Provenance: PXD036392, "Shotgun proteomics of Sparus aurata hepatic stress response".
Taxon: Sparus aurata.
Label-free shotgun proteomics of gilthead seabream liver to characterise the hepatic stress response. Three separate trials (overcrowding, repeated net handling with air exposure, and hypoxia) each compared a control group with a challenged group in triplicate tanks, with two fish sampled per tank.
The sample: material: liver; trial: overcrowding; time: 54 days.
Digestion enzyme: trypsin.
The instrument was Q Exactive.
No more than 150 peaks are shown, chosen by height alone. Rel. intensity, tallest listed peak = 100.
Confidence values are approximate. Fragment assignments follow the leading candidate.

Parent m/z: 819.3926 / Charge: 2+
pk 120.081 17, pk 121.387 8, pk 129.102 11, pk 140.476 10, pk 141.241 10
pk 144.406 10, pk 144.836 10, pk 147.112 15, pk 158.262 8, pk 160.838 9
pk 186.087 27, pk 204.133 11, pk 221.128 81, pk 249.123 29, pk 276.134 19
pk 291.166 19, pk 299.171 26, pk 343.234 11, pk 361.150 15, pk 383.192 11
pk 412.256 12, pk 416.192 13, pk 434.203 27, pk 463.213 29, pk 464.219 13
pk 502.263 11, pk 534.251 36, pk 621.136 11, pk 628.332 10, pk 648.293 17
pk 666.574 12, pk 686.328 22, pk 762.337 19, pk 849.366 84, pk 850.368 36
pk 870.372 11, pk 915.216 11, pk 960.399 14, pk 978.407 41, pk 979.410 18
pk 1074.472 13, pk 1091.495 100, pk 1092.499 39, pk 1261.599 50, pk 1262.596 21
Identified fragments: 120.08 [imm F], 129.10 [y1-H2O], 147.11 [y1], 186.09 [int QG], 204.13 [y2], 221.13 [a2], 249.12 [b2], 276.13 [int FQ], 291.17 [y3], 299.17 [int QGI], 412.26 [int QGIL], 416.19 [b4-H2O], 434.20 [b4], 463.21 [y5], 464.22 [y5 13C], 534.25 [y6], 648.29 [y7], 686.33 [y14-H2O^2], 762.34 [y8], 849.37 [y9], 850.37 [y9 13C], 960.40 [y10-H2O], 978.41 [y10], 979.41 [y10 13C], 1074.47 [y11-NH3], 1091.50 [y11], 1092.50 [y11 13C], 1261.60 [y13], 1262.60 [y13 13C]
Top hit: TFQGILESNNAGDSGK - 99%
Chemical formula: C68H108N20O27 | Calculated mass: 1636.7693 Da | Source protein: Fatty acid synthase (FASN, A0A671VFH0) | Location: 1008-1023 | Taxon: Sparus aurata | Observed mass: 1636.771 Da | Order not fixed by the main ion series: T1-F2, G12-D13